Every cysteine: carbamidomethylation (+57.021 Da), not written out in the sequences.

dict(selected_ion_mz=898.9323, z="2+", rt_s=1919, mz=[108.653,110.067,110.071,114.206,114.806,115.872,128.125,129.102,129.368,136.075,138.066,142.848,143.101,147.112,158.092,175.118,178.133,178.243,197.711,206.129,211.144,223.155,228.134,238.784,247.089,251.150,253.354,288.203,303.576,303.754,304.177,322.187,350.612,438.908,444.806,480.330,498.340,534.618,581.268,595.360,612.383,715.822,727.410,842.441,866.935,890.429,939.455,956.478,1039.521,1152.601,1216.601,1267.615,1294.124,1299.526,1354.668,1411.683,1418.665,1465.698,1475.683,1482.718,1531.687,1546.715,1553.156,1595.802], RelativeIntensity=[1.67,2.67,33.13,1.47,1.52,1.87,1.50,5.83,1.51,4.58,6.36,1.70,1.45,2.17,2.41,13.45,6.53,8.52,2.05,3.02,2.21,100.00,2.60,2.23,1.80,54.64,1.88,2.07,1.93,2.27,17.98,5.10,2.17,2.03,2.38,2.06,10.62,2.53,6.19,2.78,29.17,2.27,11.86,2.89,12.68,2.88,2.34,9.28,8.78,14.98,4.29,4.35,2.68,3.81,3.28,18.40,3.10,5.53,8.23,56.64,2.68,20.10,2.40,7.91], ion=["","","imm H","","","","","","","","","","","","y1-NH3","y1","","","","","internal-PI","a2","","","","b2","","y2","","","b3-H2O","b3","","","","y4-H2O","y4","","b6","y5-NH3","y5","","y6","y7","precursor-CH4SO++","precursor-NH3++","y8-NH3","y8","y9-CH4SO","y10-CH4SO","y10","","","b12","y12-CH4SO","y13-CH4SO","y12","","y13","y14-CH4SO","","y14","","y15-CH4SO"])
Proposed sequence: HIAGSDLM[+15.9949]NDDNPIIR - 0.99
Modifications: oxidation on M8
Precursor error: -1.3 ppm
Explained intensity: 83%
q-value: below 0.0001
Neutral mass: 1795.850 Da
Residues whose order the peaks leave open: H1-I2, S5-D6, L7-M8, P13-I14

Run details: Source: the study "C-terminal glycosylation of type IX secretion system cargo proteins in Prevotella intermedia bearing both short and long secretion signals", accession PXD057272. Sample origin: Prevotella intermedia ATCC 25611 = DSM 20706. Recorded for this sample: strain: ATCC 25611; medium: brain-heart infusion and tryptic soy broth with hemin, vitamin K and cysteine; time: 24 h growth. Proteolysis was carried out with trypsin. Data acquired on Orbitrap Fusion Lumos.